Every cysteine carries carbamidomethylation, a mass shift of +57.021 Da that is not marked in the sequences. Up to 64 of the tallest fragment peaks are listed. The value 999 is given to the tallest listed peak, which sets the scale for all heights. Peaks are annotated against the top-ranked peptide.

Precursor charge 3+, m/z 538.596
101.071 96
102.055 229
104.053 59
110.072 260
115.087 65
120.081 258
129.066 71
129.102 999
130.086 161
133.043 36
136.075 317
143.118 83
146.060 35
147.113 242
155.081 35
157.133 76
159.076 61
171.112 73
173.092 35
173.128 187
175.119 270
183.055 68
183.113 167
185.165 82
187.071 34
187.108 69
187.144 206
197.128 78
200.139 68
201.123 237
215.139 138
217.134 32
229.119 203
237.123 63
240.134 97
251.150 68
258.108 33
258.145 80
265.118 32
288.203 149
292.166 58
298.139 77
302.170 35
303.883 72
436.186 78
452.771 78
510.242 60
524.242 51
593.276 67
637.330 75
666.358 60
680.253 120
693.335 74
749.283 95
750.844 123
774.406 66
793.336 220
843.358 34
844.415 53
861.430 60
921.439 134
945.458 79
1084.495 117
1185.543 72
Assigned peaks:
* 147.113 = y1 +K
* 436.186 = y3 +CE
* 680.253 = y5 +DE
* 793.336 = y6 +I
* 921.439 = y7 +K
* 1084.495 = y8 +Y
* 1185.543 = y9 +T
* 593.276 = y9^2
* 750.844 = y12^2 +DSL
* 229.119 = b2 +LD
* 693.335 = b6
* 129.102 = y1-H2O
* 130.086 = y1-NH3
* 258.145 = y2-H2O
* 298.139 = b3-H2O
* 201.123 = a2
* 302.170 = int. SLT
* 102.055 = E immonium
* 133.043 = C(cam) immonium
* 136.075 = Y immonium
Likeliest peptide: LDSLTYKIDECEK (prob. 99%)
Modifications: only the fixed ones
Molecular formula: C69H112N16O26S
Theoretical neutral mass: 1612.7654 Da
Cleavages seen: 9 of 12
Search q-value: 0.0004
Source protein: Chloride channel CLIC-like protein 1 (CLCC1, Q96S66)
Precursor neutral mass: 1612.766 Da

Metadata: Sampled organism(s): Homo sapiens. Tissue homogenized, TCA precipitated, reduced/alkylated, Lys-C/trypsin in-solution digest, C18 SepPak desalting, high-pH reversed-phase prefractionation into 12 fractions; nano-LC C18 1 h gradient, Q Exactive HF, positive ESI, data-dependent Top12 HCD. Sample conditions: material: right atrium biopsy; clinical group: mitral valve regurgitation; fraction: 11. Digestion enzyme: trypsin. The experiment used HCD for fragmentation.